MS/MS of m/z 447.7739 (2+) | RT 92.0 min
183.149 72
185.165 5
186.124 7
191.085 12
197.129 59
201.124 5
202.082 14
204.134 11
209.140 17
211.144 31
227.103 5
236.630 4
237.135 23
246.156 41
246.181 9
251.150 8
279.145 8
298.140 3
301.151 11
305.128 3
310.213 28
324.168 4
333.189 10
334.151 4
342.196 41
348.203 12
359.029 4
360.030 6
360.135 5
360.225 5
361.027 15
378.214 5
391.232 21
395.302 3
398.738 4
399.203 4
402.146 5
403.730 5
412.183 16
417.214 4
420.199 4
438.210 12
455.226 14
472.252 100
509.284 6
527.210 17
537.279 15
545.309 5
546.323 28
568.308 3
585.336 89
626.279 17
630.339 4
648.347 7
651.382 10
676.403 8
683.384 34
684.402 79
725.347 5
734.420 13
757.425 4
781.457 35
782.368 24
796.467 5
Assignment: LPVLPEAR (99%)
Mods: none
Mass error: -0.2 ppm
Backbone bonds with an ion: 5 of 7
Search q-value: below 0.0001
Protein match: Thiamine-monophosphate kinase (thiL, Q8KFX1)
Location: 271-278
Taxon: Chlorobaculum tepidum
Observed mass: 893.533 Da
Order not fixed by the main ion series: P5-E6, A7-R8
Fragment matches: [(246.16, "y2"), (472.25, "y4"), (236.63, "y4++"), (585.34, "y5"), (684.40, "y6"), (781.46, "y7"), (391.23, "y7++"), (211.14, "b2"), (310.21, "b3"), (455.23, "y4-NH3"), (568.31, "y5-NH3"), (183.15, "a2"), (197.13, "internal PV"), (227.10, "internal PE"), (298.14, "internal PEA")]

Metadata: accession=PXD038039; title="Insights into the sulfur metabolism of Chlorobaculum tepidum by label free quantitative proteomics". Source organism: Chlorobaculum tepidum TLS. Lysis in S-TRAP buffer, TCEP/IAA, S-TRAP digestion, C18 desalting; nanoLC (C18, 45 min gradient for globules, 180 min for cells) on Orbitrap Fusion Lumos, DDA, HCD. The sample: material: whole cell lysate; time: 40 hours post incubation. enzyme=trypsin. Fragmentation technique: HCD.